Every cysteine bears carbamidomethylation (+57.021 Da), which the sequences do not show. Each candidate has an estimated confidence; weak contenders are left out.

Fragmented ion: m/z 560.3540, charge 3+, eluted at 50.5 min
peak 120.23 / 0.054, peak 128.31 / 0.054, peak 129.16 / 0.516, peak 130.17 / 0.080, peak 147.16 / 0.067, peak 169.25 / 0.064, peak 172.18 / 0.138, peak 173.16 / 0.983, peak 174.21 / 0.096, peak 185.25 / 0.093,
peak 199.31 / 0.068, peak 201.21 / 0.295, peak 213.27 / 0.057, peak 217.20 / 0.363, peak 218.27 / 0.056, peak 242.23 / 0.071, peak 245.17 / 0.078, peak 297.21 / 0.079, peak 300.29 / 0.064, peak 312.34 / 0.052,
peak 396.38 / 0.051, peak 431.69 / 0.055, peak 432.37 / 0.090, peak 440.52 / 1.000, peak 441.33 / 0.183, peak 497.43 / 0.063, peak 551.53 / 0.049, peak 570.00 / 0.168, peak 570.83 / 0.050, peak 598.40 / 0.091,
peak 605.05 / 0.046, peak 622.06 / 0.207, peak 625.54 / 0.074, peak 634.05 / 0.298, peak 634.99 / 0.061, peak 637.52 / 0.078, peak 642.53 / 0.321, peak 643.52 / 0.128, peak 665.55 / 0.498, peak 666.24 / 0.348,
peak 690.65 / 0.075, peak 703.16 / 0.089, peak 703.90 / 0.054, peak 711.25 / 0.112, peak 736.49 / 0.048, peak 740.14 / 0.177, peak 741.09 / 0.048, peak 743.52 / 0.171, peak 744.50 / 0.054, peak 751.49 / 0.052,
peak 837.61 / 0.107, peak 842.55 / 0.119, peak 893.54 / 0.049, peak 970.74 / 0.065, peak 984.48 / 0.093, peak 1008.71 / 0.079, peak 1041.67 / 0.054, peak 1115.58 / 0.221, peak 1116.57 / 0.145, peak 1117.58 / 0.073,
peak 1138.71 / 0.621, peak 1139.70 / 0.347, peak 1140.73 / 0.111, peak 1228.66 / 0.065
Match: TVVIKPAQVTPLTALK
Confidence: 0.99
Modified residues: none
Chemical formula: C78H139N19O21
Monoisotopic mass: 1678.0393 Da
Mass error: +0.5 ppm
Explained intensity: 50%
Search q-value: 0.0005
From protein: Cytosolic 10-formyltetrahydrofolate dehydrogenase (ALDH1L1, O75891)
Protein positions: 593-608
Residues the ladder does not order: T1-V2, P11-L12, T13-L15
Fragment assignments:
147.16  y1
432.37  y4
642.53  y6
743.52  y7
842.55  y8
970.74  y9
1041.67  y10
1138.71  y11
570.00  y11++
634.05  y12++
690.65  y13++
740.14  y14++
201.21  b2
300.29  b3
837.61  b8
129.16  y1-H2O
242.23  y2-H2O
666.24  b13-H2O++
173.16  a2
643.52  y6 isotope
744.50  y7 isotope
1139.70  y11 isotope

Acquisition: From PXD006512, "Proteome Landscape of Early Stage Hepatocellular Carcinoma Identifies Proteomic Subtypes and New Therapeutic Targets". Taxon: Homo sapiens. Proteins were cut into peptides with trypsin. The measurements used Orbitrap Fusion as the mass spectrometer and HCD for fragmentation. Fragment m/z values are accurate only to about 0.5.